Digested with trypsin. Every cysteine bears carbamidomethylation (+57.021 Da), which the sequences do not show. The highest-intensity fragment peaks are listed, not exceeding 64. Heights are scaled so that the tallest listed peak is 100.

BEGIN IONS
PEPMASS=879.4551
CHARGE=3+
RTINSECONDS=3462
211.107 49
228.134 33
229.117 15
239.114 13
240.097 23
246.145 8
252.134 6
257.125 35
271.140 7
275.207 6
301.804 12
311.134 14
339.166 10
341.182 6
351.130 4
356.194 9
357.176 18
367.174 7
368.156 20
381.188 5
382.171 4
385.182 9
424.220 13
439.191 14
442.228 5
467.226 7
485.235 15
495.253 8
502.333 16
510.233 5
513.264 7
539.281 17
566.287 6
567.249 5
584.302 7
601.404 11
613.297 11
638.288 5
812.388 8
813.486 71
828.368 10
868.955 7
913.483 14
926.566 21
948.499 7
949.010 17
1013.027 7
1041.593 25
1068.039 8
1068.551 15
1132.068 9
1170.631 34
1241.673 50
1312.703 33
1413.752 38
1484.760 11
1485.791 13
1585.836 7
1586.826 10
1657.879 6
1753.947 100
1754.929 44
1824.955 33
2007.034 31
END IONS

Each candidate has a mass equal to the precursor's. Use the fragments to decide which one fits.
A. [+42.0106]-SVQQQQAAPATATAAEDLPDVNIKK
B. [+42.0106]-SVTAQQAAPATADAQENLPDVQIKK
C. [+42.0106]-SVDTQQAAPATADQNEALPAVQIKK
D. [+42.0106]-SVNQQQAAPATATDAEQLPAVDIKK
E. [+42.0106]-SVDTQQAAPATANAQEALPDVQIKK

Answer: A
Totals of matched b and y ions: 19 for A, 3 for B, 2 for C, 2 for D and 2 for E.

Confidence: 99%
Assignments: b(2)-H2O = 211.107, internal-VQ = 228.134, b(2) = 229.117, internal-QQ = 257.125, internal-QAA = 271.140, y(2) = 275.207, b(3)-H2O = 339.166, internal-APAT = 341.182, internal-VQQ = 356.194, b(3) = 357.176, internal-QQQ = 385.182, internal-DVNI = 442.228, b(4)-H2O = 467.226, b(4) = 485.235, y(4) = 502.333, internal-PATATA = 513.264, internal-PDVNI = 539.281, y(5) = 601.404, b(5) = 613.297, b(7) = 812.388, y(7) = 813.486, y(17)-NH3(2+) = 868.955, y(8) = 926.566, y(19)(2+) = 948.499, y(9) = 1041.593, y(21)-NH3(2+) = 1068.039, y(22)-NH3(2+) = 1132.068, y(10) = 1170.631, y(11) = 1241.673, y(12) = 1312.703, y(13) = 1413.752, y(15) = 1585.836, y(17) = 1753.947, y(18) = 1824.955, y(20)-NH3 = 2007.034